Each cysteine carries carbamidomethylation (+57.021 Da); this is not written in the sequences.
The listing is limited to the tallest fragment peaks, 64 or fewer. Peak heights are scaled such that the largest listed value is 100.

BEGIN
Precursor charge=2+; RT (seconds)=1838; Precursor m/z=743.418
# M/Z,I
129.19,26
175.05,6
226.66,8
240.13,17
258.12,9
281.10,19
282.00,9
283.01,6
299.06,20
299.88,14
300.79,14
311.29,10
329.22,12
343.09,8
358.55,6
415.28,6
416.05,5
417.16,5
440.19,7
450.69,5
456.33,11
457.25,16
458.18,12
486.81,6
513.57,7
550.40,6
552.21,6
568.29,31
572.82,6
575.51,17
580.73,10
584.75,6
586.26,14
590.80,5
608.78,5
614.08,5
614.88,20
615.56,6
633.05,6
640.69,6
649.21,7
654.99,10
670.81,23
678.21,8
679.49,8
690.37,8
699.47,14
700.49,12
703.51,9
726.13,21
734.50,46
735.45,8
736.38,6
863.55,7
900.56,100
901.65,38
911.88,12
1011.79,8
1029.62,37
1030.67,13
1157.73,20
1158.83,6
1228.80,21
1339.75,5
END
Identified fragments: 175.05 y1, 575.51 y5, 690.37 y6, 900.56 y8, 1029.62 y9, 1157.73 y10, 1228.80 y11, 614.88 y11++, 679.49 y12++, 258.12 b2, 329.22 b3, 457.25 b4, 586.26 b5, 456.33 b8++, 1339.75 y12-H2O, 240.13 b2-H2O, 311.29 b3-H2O, 440.19 b4-NH3, 568.29 b5-H2O, 734.50 p-H2O++, 901.65 y8 isotope, 1030.67 y9 isotope, 1158.83 y10 isotope
Rank 1: KEAKEPLDVSLTR
Estimated probability: 99%
Mods: none | Elemental formula: C64H112N18O22 | Calculated monoisotopic mass: 1484.8199 Da | Share of listed intensity explained: 55% | Source protein: Peptidase S41 (BK022_26465, A0A1S1NZK6) | Protein's organism: Methylorubrum extorquens | Residues the ladder does not order: P6-L7, V9-T12

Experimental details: The biological material was derived from Methylorubrum extorquens PA1. Sample details: strain: PA1; material: bacterial cells. For digestion, trypsin was used. For these measurements the instrument was Orbitrap Fusion and fragmentation was done by HCD. The fragment scans are low resolution (about ±0.5 m/z).